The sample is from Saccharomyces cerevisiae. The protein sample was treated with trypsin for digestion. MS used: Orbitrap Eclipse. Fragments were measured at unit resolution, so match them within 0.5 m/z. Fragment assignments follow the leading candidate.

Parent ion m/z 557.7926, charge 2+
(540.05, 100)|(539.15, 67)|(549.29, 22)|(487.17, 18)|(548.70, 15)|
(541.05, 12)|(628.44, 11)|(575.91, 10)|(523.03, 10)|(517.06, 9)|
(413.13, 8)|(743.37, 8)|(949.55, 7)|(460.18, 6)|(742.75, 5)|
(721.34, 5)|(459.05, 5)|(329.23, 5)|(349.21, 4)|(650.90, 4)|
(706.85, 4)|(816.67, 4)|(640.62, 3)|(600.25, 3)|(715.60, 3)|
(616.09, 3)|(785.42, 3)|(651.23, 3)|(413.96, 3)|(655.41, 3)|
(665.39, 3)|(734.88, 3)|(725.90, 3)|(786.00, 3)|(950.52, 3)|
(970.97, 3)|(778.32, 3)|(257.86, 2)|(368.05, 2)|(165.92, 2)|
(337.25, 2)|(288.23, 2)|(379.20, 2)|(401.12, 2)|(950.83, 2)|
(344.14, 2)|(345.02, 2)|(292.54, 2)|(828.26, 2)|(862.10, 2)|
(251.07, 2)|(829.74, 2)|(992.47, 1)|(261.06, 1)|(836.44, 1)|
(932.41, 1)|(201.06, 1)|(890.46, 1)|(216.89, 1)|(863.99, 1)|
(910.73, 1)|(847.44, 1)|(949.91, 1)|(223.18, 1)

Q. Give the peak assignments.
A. y4+ = 487.17, y5+ +L = 600.25, b3+ +TSV = 288.23, b4+ +L = 401.12, b6+ +NL = 628.44, b7+ +S = 715.60, b9+ +SF = 949.55, b8-NH3+ = 785.42, prec-H2O++ = 548.70

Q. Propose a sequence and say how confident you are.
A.
  TSVLNLSSFF - 99%